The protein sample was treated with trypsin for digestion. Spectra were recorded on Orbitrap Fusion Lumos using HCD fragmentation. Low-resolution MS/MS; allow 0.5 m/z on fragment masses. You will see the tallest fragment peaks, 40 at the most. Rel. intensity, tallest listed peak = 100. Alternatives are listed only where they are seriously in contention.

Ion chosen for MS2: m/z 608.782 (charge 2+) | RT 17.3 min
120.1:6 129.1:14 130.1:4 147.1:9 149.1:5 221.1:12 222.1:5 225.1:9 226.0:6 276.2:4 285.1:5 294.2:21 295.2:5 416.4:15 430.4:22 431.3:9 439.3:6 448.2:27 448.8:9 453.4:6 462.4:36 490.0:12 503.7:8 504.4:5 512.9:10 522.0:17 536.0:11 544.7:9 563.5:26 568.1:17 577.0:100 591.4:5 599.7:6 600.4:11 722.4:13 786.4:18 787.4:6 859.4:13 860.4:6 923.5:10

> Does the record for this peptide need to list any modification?
Yep: oxidation on M1.

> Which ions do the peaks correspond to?
| m/z | ion |
|---|---|
| 129.1 | y1-H2O |
| 147.1 | y1 |
| 294.2 | y2 |
| 431.3 | y3 |
| 448.2 | y7-H2O^2 |
| 462.4 | b7^2 |
| 599.7 | precursor-H2O^2 |
| 786.4 | b6 |
| 787.4 | b6 M+1 |
| 923.5 | b7 |

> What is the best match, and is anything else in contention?
M[Oxidation]REHSEHFK
Estimated confidence: confident

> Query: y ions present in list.
y1, y2 and y3.

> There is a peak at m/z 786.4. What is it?
Identity of m/z 786.4: b6 - the first 6 residues (MREHSE), charge 1+.